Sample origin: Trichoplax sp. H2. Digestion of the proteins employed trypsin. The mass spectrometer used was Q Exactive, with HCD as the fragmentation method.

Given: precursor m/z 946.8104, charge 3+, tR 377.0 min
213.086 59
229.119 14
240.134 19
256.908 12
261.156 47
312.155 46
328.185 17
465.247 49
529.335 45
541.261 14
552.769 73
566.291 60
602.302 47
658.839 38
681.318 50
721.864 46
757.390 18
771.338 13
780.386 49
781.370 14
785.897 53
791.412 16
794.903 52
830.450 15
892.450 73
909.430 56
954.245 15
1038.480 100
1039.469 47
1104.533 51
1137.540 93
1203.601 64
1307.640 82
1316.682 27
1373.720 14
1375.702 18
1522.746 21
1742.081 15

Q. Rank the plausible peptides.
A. {"PAASVDHLTPDVLGSAGLVEEVDTGFNK": "99%"}

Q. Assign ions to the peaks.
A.
| m/z | ion |
|---|---|
| 1038.480 | y9 |
| 1137.540 | y10 |
| 1307.640 | y12 |
| 892.450 | b9 |
| 552.769 | b11(2+) |
| 1203.601 | b12 |
| 566.291 | y5 |
| 213.086 | internal-PD |
| 909.430 | y8 |
| 785.897 | b17-H2O(2+) |
| 794.903 | b17(2+) |
| 1104.533 | b11 |
| 681.318 | y6 |
| 465.247 | y4 |
| 780.386 | y7 |
| 602.302 | b12(2+) |
| 261.156 | y2 |
| 721.864 | b15-H2O(2+) |
| 312.155 | internal-PDV |
| 658.839 | b13(2+) |
| 1316.682 | b13 |
| 1522.746 | y15 |
| 240.134 | b3 |
| 757.390 | b16-H2O(2+) |
| 328.185 | internal-DVL |
| 791.412 | b8 |
| 229.119 | internal-VE |
| 1373.720 | b14 |
| 541.261 | b6 |

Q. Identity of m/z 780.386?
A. The peak at m/z 780.386 is assigned to y7, which represents the last 7 residues (VDTGFNK), charge 1+.